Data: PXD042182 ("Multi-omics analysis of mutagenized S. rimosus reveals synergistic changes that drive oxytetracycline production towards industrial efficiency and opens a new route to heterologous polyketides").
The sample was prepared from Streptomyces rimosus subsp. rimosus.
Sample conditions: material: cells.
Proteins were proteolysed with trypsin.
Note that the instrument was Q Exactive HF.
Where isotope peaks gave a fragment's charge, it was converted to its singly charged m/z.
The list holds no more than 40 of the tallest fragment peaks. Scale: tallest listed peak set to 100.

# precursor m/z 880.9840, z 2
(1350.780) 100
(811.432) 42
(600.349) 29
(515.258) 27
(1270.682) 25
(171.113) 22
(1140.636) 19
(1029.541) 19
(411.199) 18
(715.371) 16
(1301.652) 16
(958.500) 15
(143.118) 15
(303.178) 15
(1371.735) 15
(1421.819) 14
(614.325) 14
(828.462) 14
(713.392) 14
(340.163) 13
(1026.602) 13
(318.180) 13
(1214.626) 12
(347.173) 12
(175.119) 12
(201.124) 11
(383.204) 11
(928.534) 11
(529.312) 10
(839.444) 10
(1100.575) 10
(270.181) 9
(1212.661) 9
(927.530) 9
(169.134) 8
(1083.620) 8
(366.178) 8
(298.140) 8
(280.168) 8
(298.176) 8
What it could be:
1. GGPGAAPLGGSLLVVPDAGR (prob. 99%)
Mass error: -2.6 ppm; Explained intensity: 49%; Bond coverage: 10 of 19; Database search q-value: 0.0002; From protein: L-arabinolactonase (araB2, A0ABY3ZB73); Location: 257-276; Neutral mass: 1759.953 Da; Order not fixed by the main ion series: G1-A5, P7-L8, S11-L13, P16-D17, A18-G19
Assignments:
* 175.119 = y1
* 303.178 = y3
* 515.258 = y5
* 614.325 = y6
* 713.392 = y7
* 1026.602 = y10
* 1083.620 = y11
* 1140.636 = y12
* 1350.780 = y14
* 1421.819 = y15
* 340.163 = b5
* 411.199 = b6
* 383.204 = a6
* 143.118 = internal-LG-CO
* 171.113 = internal-LG
* 201.124 = internal-SL